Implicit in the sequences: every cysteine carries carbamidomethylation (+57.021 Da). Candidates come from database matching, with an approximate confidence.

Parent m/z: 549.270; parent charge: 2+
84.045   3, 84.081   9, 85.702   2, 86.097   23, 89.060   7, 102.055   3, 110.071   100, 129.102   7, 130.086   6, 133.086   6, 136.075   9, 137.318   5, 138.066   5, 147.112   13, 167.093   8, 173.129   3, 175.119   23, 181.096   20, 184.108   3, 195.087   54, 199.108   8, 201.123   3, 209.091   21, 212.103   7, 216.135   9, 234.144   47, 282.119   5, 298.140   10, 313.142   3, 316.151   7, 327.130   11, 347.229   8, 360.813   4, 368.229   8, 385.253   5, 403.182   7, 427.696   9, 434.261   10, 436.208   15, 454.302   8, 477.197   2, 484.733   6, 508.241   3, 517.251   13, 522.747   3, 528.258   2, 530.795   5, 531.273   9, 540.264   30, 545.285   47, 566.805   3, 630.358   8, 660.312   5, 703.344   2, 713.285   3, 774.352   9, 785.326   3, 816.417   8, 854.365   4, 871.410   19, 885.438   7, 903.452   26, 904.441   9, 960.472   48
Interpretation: HGSGESSAPLR (almost certain)
Modifications: none
Elemental formula: C44H72N16O17
Theoretical neutral mass: 1096.5261 Da
Intensity explained: 46%
Protein's organism: Mus musculus
Neutral mass: 1096.525 Da
What each peak is: 110.071 (immonium H) | 195.087 (b2) | 960.472 (y10) | 540.264 (prec-H2O^2+) | 903.452 (y9) | 175.119 (y1) | 86.097 (immonium L/I) | 816.417 (y8) | 167.093 (a2) | 630.358 (y6) | 368.229 (y3-NH3) | 885.438 (y9-H2O) | 385.253 (y3) | 282.119 (b3) | 713.285 (b8) | 84.045 (immonium E-H2O) | 102.055 (immonium E)
Probable second peptide in the scan: EPPNDPCLR, charge 2, m/z 549.25; its peaks: 545.285 (y4) | 660.312 (y5) | 774.352 (y6) | 871.410 (y7)

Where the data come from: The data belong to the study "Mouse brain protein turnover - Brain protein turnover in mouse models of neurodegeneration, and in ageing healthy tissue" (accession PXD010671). Sample source (organism): Mus musculus. Mice fed 13C6-lysine diet for 6-8 days; tissue fractionated, proteins detergent-extracted, SDS-PAGE, 16 gel slices in-gel trypsin digested; nanoLC C18 120 min gradient, Q Exactive Plus DDA HCD; SILAM turnover and label-free quantification in MaxQuant. Sample details: medium: heavy lysine (13C6-lysine) diet. Peptides were generated by digestion with trypsin. Fragmentation type: HCD.